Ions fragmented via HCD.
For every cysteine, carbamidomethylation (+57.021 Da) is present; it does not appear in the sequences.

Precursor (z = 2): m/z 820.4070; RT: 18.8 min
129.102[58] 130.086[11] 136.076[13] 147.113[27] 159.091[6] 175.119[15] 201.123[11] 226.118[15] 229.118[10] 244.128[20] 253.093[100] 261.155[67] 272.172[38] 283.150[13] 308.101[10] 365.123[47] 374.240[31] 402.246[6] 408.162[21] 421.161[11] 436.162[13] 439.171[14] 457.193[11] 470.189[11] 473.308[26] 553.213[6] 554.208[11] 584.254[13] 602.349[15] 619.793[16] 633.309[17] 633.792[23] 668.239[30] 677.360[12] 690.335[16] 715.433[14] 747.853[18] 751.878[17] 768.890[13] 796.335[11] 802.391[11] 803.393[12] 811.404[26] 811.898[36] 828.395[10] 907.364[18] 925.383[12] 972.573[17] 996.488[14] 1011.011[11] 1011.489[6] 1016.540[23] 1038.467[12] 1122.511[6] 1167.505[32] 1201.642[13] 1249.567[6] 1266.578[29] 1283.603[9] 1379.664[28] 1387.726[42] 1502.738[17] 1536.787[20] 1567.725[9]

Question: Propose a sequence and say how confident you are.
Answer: HDWNDKEIEVLNK
Estimated confidence: high
Competing matches: none found

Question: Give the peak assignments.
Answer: 129.10 y1-H2O; 130.09 y1-NH3; 147.11 y1; 159.09 Imm-W; 201.12 EV-CO internal; 229.12 EV internal; 244.13 y2-NH3; 253.09 b2; 261.16 y2; 374.24 y3; 421.16 b3-H2O; 439.17 b3; 473.31 y4; 553.21 b4; 584.25 b9^2; 602.35 y5; 633.79 b10^2; 668.24 b5; 690.34 b11^2; 715.43 y6; 751.88 y12^2; 796.34 b6; 811.40 precursor-H2O^2; 811.90 precursor-NH3^2; 907.36 b7-H2O; 925.38 b7; 972.57 y8; 1038.47 b8; 1167.51 b9; 1201.64 y10; 1266.58 b10; 1379.66 b11; 1387.73 y11; 1502.74 y12

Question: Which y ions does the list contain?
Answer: y1, y2, y3, y4, y5, y6, y8, y10, y11 and y12.

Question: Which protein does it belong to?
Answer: Obg-like ATPase 1 (OLA1, Q9NTK5), residues 204 to 216.

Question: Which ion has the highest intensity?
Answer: m/z 253.093 is labelled b2, which refers to the first 2 residues (HD), charge 1+.

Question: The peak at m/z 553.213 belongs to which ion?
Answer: The ion observed at m/z 553.213 is b4. It represents the first 4 residues (HDWN), charge 1+.